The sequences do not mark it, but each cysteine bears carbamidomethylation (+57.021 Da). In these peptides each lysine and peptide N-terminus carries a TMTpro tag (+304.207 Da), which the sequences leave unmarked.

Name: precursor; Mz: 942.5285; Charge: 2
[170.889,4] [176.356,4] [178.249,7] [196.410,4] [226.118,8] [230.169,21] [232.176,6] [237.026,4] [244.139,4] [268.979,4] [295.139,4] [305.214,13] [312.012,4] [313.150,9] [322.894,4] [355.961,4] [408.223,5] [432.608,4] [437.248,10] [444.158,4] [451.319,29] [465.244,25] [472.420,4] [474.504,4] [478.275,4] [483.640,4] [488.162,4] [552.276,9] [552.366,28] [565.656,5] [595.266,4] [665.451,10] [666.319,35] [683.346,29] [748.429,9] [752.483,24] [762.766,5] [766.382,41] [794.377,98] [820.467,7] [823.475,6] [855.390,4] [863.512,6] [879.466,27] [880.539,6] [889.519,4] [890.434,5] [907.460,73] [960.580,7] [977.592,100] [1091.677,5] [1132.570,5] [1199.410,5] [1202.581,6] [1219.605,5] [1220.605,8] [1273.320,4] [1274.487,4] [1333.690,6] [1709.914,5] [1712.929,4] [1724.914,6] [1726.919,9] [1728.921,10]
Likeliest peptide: CSNQLPQSITK
Match probability: 99%
Other possibilities: -
Chemical formula: C68[13C]14H140N18[15N]4O25S
Calculated mass: 1883.0432 Da
Error: -0.4 ppm
Matched intensity: 70%
Cleavages seen: 10 of 10
Protein match: Fibrillin-1 (FBN1, P35555)
Taxon: Homo sapiens
Observed mass: 1883.042 Da
Ion assignments:
| m/z | ion |
|---|---|
| 226.12 | internal-PQ |
| 295.14 | internal-PQS-H2O |
| 305.21 | intact tag |
| 313.15 | internal-PQS |
| 437.25 | a1 |
| 451.32 | y1 |
| 465.24 | b1 |
| 552.28 | b2 |
| 552.37 | y2 |
| 665.45 | y3 |
| 666.32 | b3 |
| 752.48 | y4 |
| 766.38 | a4 |
| 794.38 | b4 |
| 863.51 | y5-NH3 |
| 879.47 | a5 |
| 880.54 | y5 |
| 890.43 | b5-NH3 |
| 907.46 | b5 |
| 977.59 | y6 |
| 1132.57 | b7 |
| 1202.58 | b8-NH3 |
| 1219.61 | b8 |

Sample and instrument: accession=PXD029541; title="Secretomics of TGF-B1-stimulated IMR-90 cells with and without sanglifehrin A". The biological source of the sample is Homo sapiens. Sample details: strain: IMR-90; material: lung fibroblast culture supernatant (secretome); method: TMT multiplexed, Orbitrap Fusion Lumos; extract: tryptic peptides. The protease used was trypsin.